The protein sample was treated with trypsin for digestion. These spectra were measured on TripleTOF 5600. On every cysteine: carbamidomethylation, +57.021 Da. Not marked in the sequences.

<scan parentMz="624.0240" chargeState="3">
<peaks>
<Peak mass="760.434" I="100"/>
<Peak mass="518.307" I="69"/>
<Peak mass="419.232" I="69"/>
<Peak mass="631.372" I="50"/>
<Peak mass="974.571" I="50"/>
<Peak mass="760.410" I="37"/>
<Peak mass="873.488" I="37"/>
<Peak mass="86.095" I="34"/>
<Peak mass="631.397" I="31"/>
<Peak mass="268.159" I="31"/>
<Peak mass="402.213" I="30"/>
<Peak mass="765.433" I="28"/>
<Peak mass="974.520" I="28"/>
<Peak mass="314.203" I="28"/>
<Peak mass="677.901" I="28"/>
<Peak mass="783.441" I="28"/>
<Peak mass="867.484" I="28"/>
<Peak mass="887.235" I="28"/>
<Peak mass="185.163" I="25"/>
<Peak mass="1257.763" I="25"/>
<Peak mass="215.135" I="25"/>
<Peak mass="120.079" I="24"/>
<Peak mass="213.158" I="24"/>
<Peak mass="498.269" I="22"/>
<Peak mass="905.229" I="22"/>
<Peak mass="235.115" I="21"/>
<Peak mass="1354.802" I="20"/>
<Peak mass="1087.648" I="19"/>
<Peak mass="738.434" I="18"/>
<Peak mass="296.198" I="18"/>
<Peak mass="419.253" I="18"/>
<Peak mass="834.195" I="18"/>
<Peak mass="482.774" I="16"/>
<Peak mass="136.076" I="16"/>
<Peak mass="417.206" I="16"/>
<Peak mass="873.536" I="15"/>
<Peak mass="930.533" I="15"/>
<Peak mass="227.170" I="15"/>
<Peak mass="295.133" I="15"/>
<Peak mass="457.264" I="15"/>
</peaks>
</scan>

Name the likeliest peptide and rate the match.
VLTMAPGLITLEIVPFR, probability 99%

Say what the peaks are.
y3 419.232, y4 518.307, y5 631.397, y6 760.434, y7 873.536, y8 974.571, y9 1087.648, y11 1257.763, y12 1354.802, y12^2 677.901, b2 213.158, b3 314.203, b8 783.441, y3-17 402.213, b3-18 296.198, b5-18 498.269, b8-18 765.433, a2 185.163, int ITLE 457.264, L/I immonium 86.095, F immonium 120.079

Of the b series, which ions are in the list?
b2, b3 and b8.

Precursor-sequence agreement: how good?
Calculated m/z 624.0339 implies an error of -15.8 ppm.

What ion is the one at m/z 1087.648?
Peak m/z 1087.648 -> y9: the last 9 residues (ITLEIVPFR), charge 1+.